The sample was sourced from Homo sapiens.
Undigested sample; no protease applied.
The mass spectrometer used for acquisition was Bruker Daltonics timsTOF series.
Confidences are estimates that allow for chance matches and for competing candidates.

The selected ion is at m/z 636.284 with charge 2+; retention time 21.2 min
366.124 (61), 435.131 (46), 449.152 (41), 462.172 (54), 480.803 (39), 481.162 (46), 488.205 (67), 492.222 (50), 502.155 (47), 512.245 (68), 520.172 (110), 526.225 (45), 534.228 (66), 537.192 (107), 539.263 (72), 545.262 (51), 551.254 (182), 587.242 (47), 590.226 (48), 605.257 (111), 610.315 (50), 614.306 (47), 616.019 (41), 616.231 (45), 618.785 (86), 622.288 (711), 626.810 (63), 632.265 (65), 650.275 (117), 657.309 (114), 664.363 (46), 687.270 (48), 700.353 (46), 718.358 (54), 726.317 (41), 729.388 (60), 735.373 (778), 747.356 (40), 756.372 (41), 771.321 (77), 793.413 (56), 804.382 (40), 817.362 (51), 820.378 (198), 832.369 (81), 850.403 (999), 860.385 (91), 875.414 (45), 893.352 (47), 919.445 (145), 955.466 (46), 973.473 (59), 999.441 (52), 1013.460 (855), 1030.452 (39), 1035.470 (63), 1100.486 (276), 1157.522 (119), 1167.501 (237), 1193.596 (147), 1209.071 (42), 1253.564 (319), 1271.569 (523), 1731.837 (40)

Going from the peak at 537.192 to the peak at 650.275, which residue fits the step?
The step is 113.083; leucine or isoleucine (L/I) has residue mass 113.084 and matches it.

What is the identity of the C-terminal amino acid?
It is phenylalanine (F).

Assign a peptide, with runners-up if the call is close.
NGSYDLANRDF
Confidence: 0.99
Alternative assignments: nothing close

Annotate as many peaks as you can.
366.124 [int. SYD]; 520.172 [b5-NH3]; 534.228 [y4-NH3]; 537.192 [b5]; 551.254 [y4]; 605.257 [y5-NH3]; 622.288 [y5]; 632.265 [b6-H2O]; 650.275 [b6]; 718.358 [y6-NH3]; 735.373 [y6]; 850.403 [y7]; 1013.460 [y8]; 1100.486 [y9]; 1157.522 [y10]; 1271.569 [p]

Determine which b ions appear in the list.
b5 and b6.

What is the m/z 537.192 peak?
Ion b5 is the peak at m/z 537.192: the first 5 residues (NGSYD), charge 1+.

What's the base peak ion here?
At m/z 850.403: y7, corresponding to the last 7 residues (DLANRDF), charge 1+.